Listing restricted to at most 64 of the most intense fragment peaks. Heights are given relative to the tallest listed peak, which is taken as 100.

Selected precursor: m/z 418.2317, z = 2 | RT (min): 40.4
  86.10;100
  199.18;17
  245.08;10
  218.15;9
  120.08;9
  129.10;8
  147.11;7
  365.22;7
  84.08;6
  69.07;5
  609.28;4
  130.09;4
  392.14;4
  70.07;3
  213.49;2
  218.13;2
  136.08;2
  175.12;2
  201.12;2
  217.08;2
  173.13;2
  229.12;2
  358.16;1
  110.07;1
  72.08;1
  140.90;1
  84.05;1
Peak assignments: y1 +K = 147.11, y2 +A = 218.15, y3 +F = 365.22, y5 +DE = 609.28, y1-H2O = 129.10, y1-NH3 = 130.09, y2-NH3 = 201.12, a2 = 199.18, int. DE-CO = 217.08, int. ID = 229.12, int. DE = 245.08, int. IDE = 358.16, int. DEF = 392.14, immonium E-H2O = 84.05, immonium K-NH3 = 84.08, immonium L/I = 86.10, immonium F = 120.08
What it could be:
#1 IIDEFAK 0.70

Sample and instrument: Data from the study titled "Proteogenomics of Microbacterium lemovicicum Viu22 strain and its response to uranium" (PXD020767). This sample is of Microbacterium sp. LEw-1055 origin. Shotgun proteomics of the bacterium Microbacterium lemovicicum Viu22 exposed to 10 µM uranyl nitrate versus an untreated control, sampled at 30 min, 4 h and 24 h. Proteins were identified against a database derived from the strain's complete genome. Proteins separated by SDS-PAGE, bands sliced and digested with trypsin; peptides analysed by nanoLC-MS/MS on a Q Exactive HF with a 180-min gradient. Recorded for this sample: strain: Viu22. Digestion of the proteins employed trypsin. Acquisition was done on Q Exactive HF.